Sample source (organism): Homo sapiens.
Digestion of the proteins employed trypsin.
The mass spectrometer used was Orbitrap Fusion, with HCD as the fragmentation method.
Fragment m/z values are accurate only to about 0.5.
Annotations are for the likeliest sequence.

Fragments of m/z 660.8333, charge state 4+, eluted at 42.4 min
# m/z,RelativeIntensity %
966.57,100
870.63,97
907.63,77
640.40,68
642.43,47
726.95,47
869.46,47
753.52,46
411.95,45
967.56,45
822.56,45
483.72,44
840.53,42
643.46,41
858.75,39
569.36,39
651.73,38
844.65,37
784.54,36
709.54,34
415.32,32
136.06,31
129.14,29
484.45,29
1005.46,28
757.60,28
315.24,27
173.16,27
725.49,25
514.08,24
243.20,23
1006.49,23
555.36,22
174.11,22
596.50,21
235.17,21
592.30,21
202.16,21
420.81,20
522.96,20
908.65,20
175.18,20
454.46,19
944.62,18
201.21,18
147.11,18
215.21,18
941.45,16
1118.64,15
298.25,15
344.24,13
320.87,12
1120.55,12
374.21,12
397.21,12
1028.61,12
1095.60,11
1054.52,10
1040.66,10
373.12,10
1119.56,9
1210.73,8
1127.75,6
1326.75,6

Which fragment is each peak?
147.11 → y1
869.46 → y9
966.57 → y10
483.72 → y10(2+)
1095.60 → y11
757.60 → y15(2+)
844.65 → y17(2+)
944.62 → y19(2+)
569.36 → b5
640.40 → b6
320.87 → b6(2+)
753.52 → b7
840.53 → b8
420.81 → b8(2+)
1040.66 → b10
1127.75 → b11
201.21 → y2-NH3
725.49 → a7
129.14 → a1 or y1-H2O
967.56 → y10 isotope

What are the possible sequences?
1) RVAELALSLSSTSDDEPPSSVSHGAK [0.99]

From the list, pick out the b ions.
b5, b6, b7, b8, b10 and b11.

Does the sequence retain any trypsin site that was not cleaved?
1 missed, following R1.

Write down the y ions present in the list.
y1, y9, y10, y11, y15, y17 and y19.